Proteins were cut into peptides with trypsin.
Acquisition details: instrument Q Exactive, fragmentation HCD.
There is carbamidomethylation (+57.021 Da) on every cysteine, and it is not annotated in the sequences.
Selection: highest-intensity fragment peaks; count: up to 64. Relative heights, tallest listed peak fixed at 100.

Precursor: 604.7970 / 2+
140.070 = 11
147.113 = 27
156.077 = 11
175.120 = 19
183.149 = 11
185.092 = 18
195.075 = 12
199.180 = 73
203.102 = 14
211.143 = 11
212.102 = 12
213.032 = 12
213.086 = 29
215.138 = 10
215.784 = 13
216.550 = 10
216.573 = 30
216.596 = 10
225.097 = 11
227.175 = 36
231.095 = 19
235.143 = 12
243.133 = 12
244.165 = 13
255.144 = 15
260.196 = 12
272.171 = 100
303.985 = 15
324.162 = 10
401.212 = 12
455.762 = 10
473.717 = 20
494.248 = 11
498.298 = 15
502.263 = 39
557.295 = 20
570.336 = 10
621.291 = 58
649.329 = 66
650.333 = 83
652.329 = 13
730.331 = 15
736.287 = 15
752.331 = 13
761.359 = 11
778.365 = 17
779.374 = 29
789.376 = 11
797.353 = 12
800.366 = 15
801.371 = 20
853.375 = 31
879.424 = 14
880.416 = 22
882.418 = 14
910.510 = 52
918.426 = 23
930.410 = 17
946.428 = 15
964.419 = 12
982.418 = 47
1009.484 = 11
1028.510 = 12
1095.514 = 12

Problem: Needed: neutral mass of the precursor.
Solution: 1207.579 Da. Working: subtract the proton mass 1.00728 from the m/z, then multiply by 2.

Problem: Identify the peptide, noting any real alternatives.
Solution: ILETMPM[Oxidation]TEK
Est. probability: 99%

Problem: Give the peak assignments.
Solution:
mz,ion
199.18,a2+
621.29,y5+
982.42,y8+
227.18,b2+
853.38,y7+
147.11,y1+
918.43,y8-CH4SO+
557.30,y5-CH4SO+
752.33,y6+
1095.51,y9+
964.42,y8-H2O+
789.38,y7-CH4SO+
Another precursor seems to contribute: VSHQGYGAETEFTEPR [z=3] - y1+ 175.12, y2+ 272.17, y3+ 401.21, y4+ 502.26, y5+ 649.33, b8+ 800.37, y7+ 879.42